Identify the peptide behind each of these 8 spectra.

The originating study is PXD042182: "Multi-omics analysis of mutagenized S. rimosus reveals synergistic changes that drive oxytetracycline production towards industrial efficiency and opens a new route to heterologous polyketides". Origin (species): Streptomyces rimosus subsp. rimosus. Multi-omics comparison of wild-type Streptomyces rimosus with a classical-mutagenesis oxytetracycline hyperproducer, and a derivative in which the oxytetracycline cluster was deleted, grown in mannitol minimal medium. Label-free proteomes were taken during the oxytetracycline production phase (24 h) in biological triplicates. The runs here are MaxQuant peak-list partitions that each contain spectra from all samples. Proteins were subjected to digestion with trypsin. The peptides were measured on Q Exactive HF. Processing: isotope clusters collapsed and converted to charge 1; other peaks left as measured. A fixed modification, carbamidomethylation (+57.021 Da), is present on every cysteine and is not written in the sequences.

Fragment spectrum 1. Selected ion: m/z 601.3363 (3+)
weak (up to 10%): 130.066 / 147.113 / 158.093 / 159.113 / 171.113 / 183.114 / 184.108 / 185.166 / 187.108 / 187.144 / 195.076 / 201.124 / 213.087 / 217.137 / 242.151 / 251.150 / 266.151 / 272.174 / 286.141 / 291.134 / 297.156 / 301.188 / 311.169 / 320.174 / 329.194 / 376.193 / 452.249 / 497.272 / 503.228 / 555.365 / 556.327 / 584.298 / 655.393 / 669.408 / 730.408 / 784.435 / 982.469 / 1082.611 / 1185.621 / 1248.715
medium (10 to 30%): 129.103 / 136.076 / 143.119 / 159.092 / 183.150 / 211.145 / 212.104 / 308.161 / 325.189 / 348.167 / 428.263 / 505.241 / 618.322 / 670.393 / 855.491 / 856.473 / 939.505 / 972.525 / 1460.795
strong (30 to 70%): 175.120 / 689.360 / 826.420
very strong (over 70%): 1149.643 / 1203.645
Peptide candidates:
1. NPLQTVPLLHAIESNR [0.99]
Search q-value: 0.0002
Organism: Streptomyces rimosus
Neutral mass: 1800.987 Da
Peak annotations:
158.093  y1-NH3
175.120  y1
183.114  int(TV-H2O)
183.150  int(PL-CO)
184.108  a2
195.076  b2-NH3
201.124  int(TV)
211.145  int(PL)
212.104  b2
242.151  int(LQ)
251.150  int(LH)
308.161  b3-NH3
325.189  b3
376.193  y3
505.241  y4
618.322  y5
689.360  y6
730.408  y13-H2O^2+
826.420  y7
939.505  y8
1149.643  y10
1248.715  y11
1460.795  y13-NH3

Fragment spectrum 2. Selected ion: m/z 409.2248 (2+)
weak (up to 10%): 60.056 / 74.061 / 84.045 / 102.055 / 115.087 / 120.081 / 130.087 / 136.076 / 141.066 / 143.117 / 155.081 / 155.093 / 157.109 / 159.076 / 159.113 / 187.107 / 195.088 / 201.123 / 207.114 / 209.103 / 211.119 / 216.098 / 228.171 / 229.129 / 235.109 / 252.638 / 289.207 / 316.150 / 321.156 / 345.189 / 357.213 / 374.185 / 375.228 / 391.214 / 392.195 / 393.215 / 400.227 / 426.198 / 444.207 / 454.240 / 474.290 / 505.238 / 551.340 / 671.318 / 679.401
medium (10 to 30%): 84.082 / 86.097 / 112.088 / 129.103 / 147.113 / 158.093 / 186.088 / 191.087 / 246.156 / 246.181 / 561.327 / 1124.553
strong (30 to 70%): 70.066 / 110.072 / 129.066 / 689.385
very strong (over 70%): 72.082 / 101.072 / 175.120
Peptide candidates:
1. GAGASVEVK [0.99]
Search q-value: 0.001
Organism: Streptomyces rimosus
Neutral mass: 816.435 Da
Peak annotations:
72.082  immonium V
84.045  immonium E-H2O
84.082  immonium K-NH3
101.072  a2
102.055  immonium E
129.066  b2
129.103  y1-H2O
130.087  y1-NH3
141.066  int(AS-H2O)
147.113  y1
158.093  a3
159.076  int(AS)
159.113  int(SV-CO)
186.088  b3
187.107  int(SV)
216.098  int(GAS)
228.171  y2-H2O
246.181  y2
316.150  int(SVE)
357.213  y3-H2O
375.228  y3
474.290  y4
561.327  y5
689.385  y7

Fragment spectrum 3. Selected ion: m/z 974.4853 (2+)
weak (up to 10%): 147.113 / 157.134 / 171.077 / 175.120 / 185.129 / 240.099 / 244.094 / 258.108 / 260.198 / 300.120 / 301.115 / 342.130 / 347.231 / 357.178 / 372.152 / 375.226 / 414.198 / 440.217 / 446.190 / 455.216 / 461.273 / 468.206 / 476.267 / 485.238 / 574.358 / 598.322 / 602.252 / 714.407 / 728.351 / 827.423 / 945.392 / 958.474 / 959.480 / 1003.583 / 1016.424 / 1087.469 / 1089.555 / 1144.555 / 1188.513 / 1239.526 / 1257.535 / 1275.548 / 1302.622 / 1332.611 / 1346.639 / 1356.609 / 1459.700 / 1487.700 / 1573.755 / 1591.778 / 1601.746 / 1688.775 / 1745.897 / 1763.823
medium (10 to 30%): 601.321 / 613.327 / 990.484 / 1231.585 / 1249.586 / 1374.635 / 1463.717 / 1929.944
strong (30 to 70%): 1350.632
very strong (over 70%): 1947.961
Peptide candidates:
1. SDRQDEVDAATSVINSLK [0.99]
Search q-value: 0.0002
Organism: Streptomyces rimosus
Neutral mass: 1946.956 Da
Peak annotations:
147.113  y1
260.198  y2
347.231  y3
461.273  y4
574.358  y5
602.252  b5
945.392  b8
1003.583  y10
1016.424  b9
1087.469  b10
1188.513  b11
1257.535  b12-H2O
1275.548  b12
1356.609  b13-H2O
1459.700  a14
1487.700  b14
1573.755  a15
1601.746  b15
1688.775  b16
1745.897  y16
1947.961  parent

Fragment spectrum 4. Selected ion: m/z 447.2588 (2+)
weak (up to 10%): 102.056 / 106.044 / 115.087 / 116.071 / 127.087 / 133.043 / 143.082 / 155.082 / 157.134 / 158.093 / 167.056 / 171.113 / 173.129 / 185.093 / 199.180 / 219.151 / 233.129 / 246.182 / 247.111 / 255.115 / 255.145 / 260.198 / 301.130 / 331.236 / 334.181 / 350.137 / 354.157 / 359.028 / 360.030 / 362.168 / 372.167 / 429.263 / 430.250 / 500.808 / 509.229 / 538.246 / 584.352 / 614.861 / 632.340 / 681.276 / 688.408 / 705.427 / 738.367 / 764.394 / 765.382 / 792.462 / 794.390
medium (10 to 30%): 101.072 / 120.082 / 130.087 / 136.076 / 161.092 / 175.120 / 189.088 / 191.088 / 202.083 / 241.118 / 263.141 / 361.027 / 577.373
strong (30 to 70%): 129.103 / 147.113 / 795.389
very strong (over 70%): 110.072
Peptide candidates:
1. TSQFVALK [0.99]
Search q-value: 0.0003
Organism: Streptomyces rimosus
Neutral mass: 892.503 Da
Peak annotations:
101.072  immonium Q
120.082  immonium F
129.103  y1-H2O
130.087  y1-NH3
147.113  y1
161.092  a2
189.088  b2
260.198  y2
331.236  y3
577.373  y5
688.408  y6-NH3
705.427  y6
792.462  y7

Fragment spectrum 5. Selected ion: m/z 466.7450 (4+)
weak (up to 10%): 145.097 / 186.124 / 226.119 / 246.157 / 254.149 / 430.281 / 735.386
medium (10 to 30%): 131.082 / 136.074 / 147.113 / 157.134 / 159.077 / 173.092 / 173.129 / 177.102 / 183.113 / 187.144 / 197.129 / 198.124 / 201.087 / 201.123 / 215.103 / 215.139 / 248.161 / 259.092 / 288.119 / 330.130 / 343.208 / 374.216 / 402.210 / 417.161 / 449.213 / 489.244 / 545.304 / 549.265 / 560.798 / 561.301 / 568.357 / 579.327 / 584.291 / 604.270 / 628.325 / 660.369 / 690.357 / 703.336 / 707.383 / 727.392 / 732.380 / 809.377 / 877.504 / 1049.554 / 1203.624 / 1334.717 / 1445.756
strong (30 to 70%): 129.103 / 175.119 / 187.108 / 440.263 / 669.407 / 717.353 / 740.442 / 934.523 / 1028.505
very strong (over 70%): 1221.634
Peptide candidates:
1. LSAEEITADGHATKPPAR [0.99]
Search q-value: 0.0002
Organism: Streptomyces rimosus
Neutral mass: 1862.951 Da
Peak annotations:
131.082  int(SA-CO)
145.097  int(TA-CO)
159.077  int(SA)
173.092  int(TA)
173.129  a2
175.119  y1
183.113  b2-H2O
187.144  int(IT-CO)
197.129  int(IT-H2O)
201.087  int(AE)
201.123  b2
215.139  int(IT)
246.157  y2
254.149  b3-H2O
259.092  int(EE)
288.119  int(SAE)
330.130  int(AEE)
343.208  y3
417.161  int(SAEE)
440.263  y4
560.798  y11^2+
561.301  y11^2+ isotope
568.357  y5
584.291  y17^3+
669.407  y6
732.380  y14^2+
740.442  y7
877.504  y8
934.523  y9
1049.554  y10
1203.624  y12-H2O
1221.634  y12
1334.717  y13
1445.756  y14-H2O

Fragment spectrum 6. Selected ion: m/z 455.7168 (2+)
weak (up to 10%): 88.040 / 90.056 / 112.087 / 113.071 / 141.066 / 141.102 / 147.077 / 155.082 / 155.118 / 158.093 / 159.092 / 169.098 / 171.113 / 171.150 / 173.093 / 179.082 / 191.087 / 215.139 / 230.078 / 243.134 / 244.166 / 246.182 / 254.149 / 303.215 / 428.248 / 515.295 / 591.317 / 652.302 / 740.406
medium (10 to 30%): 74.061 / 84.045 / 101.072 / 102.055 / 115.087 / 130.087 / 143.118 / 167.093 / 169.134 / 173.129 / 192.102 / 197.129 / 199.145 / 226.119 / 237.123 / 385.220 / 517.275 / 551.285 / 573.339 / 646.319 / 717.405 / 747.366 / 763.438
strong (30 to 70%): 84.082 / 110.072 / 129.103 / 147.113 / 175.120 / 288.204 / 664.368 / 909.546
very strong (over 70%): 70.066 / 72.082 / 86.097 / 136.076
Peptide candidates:
1. YTENDLR [0.98]
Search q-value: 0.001
Organism: Streptomyces rimosus
Neutral mass: 909.419 Da
Peak annotations:
74.061  immonium T
84.045  immonium E-H2O
86.097  immonium L/I
88.040  immonium D
102.055  immonium E
112.087  immonium R-NH3
136.076  immonium Y
158.093  y1-NH3
175.120  y1
237.123  a2
288.204  y2
385.220  y3-H2O
517.275  y4
646.319  y5
747.366  y6

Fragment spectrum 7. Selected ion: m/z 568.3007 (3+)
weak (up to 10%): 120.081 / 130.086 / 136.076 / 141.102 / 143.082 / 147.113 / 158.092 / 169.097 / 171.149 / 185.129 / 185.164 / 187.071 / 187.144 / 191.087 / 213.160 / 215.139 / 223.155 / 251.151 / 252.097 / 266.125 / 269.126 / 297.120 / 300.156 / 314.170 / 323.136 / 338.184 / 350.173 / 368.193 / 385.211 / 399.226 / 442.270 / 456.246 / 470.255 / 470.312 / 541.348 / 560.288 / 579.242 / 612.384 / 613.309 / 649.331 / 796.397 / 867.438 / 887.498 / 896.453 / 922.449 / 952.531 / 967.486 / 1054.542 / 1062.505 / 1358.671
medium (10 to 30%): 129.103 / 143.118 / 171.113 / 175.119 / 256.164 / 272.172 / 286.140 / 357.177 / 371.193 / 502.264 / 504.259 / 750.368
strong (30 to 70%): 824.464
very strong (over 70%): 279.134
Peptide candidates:
1. EGAGVTVHQPGEAPVVR [0.90]
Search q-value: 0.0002
Organism: Streptomyces rimosus
Neutral mass: 1701.880 Da
Peak annotations:
158.092  y1-NH3
175.119  y1
187.071  b2
297.120  b4-H2O
470.312  y4
541.348  y5
824.464  y8
952.531  y9

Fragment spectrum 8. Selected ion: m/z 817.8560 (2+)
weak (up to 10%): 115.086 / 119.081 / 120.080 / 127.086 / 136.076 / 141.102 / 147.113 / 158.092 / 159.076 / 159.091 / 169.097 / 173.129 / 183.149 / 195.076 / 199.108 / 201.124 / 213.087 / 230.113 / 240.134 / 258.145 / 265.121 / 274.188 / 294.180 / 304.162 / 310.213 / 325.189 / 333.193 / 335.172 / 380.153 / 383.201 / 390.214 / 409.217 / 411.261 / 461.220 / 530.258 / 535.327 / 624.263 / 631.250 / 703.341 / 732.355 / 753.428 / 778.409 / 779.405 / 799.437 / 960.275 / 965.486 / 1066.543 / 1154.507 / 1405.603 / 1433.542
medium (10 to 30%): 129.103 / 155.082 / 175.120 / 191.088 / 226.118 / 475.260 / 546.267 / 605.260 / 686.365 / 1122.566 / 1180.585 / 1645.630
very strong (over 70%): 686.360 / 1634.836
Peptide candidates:
1. TQDDQDTVWHDFK [0.90]
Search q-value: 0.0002
Organism: Streptomyces rimosus
Neutral mass: 1633.697 Da
Peak annotations:
120.080  immonium F
129.103  y1-H2O
147.113  y1
159.091  immonium W
213.087  b2-NH3
230.113  b2
294.180  y2
546.267  y4
732.355  y5
1405.603  y11